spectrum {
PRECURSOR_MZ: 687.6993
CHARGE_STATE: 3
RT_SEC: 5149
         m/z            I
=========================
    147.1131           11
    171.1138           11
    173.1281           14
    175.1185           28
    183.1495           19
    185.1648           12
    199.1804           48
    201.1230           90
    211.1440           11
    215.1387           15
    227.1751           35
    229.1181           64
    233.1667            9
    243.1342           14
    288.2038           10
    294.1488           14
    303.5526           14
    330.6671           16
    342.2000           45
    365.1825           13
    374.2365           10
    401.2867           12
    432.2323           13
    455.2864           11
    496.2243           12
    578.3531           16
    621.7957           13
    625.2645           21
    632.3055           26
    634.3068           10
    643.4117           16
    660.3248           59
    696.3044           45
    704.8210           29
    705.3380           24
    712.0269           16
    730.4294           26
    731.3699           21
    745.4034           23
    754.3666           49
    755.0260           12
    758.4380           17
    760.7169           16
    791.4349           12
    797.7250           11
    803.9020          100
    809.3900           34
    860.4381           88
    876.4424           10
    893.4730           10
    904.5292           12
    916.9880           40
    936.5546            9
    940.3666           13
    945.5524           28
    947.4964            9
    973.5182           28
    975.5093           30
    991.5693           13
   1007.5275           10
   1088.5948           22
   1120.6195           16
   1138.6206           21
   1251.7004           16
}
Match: LLIEHQGISFLLAEMAM[Oxidation]K via the M+1 peak
Estimated confidence: highly likely
Next best: DLLLEKNLSFLDEDQLR, less likely
More than one sequence is compatible with the scan.
Share of listed intensity explained: 23%
Bonds covered: 12 of 17
Precursor neutral mass: 2060.076 Da (M+1 peak)
Stretches of unproven order: I3-G7
Peaks accounted for under the best match: 199.18 -> a2, 696.30 -> y6, 227.18 -> b2, 809.39 -> y7, 632.31 -> y6-CH4SO, 1138.62 -> b10, 625.26 -> y5, 1251.70 -> b11, 1120.62 -> b10-H2O, 294.15 -> y2, 365.18 -> y3, 991.57 -> b9, 791.43 -> b7, 496.22 -> y4, 904.53 -> b8, 147.11 -> y1

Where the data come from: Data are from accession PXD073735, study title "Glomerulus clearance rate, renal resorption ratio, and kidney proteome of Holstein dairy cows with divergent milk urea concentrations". The specimen is from Bos taurus. Sample details: strain: German Holstein; material: kidney cortex and medulla; medium: total mixed ration, 15% crude protein. Enzymatic digestion was performed using trypsin. Run on Q Exactive HF.